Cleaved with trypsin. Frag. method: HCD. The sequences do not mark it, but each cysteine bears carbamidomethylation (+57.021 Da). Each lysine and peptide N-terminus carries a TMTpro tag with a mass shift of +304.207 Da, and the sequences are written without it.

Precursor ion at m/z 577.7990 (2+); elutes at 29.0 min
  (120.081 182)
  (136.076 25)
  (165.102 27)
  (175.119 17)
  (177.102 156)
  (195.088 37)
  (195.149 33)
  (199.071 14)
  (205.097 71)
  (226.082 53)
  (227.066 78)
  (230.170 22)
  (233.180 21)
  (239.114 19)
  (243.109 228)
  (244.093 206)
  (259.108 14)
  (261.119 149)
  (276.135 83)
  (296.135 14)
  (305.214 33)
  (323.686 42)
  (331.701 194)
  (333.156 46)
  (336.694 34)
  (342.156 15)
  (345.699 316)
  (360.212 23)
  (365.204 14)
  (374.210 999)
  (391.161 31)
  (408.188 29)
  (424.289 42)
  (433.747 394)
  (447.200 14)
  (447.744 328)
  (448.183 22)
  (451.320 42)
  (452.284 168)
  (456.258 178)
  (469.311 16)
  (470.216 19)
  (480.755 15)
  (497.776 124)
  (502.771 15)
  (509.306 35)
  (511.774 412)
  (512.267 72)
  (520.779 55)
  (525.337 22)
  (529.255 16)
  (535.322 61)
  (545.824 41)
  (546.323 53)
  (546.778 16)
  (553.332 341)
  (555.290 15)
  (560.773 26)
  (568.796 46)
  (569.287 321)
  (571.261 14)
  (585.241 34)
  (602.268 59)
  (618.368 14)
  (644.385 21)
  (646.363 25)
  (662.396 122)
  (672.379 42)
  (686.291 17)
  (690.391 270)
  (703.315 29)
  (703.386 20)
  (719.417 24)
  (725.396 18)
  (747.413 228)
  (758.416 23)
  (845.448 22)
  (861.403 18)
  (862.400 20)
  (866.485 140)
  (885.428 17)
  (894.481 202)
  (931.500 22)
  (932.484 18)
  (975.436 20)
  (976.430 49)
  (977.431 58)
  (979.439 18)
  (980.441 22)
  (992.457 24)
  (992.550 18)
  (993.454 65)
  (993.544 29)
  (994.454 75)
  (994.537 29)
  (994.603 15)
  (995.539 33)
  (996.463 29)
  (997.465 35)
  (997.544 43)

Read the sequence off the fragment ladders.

The precursor at m/z 577.7990 with charge 2+ has a neutral mass of 1153.583 Da.

y fragments, read from the C-terminus, starting with one water and one proton (19.018):
y2 261.119: +242.101 = tentatively N + Q, order unknown
y3 408.188: +147.069 = F
y5 602.268: +194.080 = tentatively G + H, order unknown
y6 703.315: +101.047 = T
From the end of the y ladder to the whole peptide (MH+): 451.28 = F with the terminal +304.21

b series, read from the N-terminus, beginning at a proton (1.007):
b1 452.284: +451.277 = F with the terminal +304.21
b2 553.332: +101.048 = T
b3 690.391: +137.059 = H
b4 747.413: +57.022 = G
b5 894.481: +147.068 = F
Going from the last b ion to the whole peptide (MH+ minus water): 242.10 = tentatively N + Q, order unknown

Combined: FTHGF[242.101 Da]. These steps give only the mass of each gap.

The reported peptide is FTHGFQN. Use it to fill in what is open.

- QN: calculated 242.102, observed 242.101
Its calculated mass is 1153.584 Da, and the precursor gives 1153.583.

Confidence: high
Assigned peaks: 120.081: imm F; 177.102: int(GF-CO); 195.088: int(HG); 205.097: int(GF); 239.114: int(TH); 243.109: y2-H2O; 244.093: y2-NH3; 261.119: y2; 276.135: int(FQ); 296.135: int(THG); 305.214: cleaved tag; 333.156: int(GFQ); 342.156: int(HGF); 365.204: b4-H2O(2+); 374.210: b4(2+); 391.161: y3-NH3; 408.188: y3; 424.289: a1; 447.200: y4-H2O; 447.744: b5(2+); 448.183: y4-NH3; 452.284: b1; 470.216: int(HGFQ); 502.771: b6-H2O(2+); 511.774: b6(2+); 525.337: a2; 535.322: b2-H2O; 553.332: b2; 568.796: precursor-H2O(2+); 569.287: precursor-NH3(2+); 585.241: y5-NH3; 602.268: y5; 662.396: a3; 672.379: b3-H2O; 686.291: y6-NH3; 690.391: b3; 703.315: y6; 719.417: a4; 747.413: b4; 866.485: a5; 894.481: b5